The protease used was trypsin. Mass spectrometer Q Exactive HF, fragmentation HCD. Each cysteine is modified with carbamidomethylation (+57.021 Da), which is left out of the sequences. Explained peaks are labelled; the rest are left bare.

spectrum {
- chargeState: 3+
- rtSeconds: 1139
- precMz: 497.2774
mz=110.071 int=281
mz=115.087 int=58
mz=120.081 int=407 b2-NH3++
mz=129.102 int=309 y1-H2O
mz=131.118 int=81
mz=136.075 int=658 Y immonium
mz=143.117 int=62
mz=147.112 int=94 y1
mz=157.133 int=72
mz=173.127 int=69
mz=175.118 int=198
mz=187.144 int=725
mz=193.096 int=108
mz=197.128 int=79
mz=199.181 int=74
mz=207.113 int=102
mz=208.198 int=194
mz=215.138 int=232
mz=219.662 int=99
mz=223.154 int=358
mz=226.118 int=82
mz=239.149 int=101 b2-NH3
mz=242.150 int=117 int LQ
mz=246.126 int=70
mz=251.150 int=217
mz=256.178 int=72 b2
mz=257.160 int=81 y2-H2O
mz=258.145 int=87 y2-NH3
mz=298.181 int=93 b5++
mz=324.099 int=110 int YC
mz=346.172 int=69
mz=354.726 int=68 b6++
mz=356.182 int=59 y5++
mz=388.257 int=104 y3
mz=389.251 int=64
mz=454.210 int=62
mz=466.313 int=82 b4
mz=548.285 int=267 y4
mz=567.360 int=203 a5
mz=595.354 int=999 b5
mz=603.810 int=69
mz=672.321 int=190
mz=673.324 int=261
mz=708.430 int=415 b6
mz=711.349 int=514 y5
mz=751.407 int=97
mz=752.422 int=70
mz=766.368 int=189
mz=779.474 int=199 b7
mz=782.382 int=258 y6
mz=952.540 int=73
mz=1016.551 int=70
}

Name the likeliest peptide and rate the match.
- VRPLELAYCLQK	99%

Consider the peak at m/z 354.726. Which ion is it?
The peak at m/z 354.726 belongs to b6++, i.e. the first 6 residues (VRPLEL), charge 2+.

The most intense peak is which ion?
m/z 595.354 = b5; the first 5 residues (VRPLE), charge 1+.